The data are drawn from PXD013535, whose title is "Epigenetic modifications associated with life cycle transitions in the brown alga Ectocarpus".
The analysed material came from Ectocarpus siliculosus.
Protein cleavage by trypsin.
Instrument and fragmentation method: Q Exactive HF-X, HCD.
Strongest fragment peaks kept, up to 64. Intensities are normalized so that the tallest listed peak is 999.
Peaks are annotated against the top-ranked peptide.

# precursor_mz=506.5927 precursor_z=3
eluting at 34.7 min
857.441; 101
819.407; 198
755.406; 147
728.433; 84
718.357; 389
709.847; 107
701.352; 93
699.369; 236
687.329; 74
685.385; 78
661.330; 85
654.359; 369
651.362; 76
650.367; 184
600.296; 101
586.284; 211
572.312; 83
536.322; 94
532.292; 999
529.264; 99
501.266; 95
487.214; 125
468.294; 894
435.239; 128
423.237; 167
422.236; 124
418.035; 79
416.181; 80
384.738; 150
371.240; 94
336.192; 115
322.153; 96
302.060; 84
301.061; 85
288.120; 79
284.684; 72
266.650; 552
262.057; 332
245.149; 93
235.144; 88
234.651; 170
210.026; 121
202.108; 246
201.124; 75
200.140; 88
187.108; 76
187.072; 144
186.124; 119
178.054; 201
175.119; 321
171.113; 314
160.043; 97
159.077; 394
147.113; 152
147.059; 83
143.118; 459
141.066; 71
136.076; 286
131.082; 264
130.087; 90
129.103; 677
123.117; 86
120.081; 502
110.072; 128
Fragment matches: a2 143.118 | b2 171.113 | y1 175.119 | a3 200.140 | y4-CH4SO²⁺ 234.651 | y4²⁺ 266.650 | int(TGE) 288.120 | y2 322.153 | y3-CH4SO 371.240 | int(GKDD) 416.181 | y3 435.239 | y4-CH4SO 468.294 | y4 532.292 | b6 586.284 | y6-CH4SO 654.359 | y5 661.330 | b7 699.369 | y13²⁺ 709.847 | y6 718.357 | y7-CH4SO 755.406 | y7 819.407 | b9 857.441
Candidate sequences:
* VAGKDDITGEPLM[Oxidation]R (0.99)
Modifications: oxidation on M13
Chemical formula: C63H108N18O23S
Monoisotopic mass: 1516.7555 Da
Matched intensity: 49%
Bonds covered: 10 of 13
Taxon: Ectocarpus siliculosus
Measured neutral mass: 1516.756 Da
Residues whose order the peaks leave open: G3-D6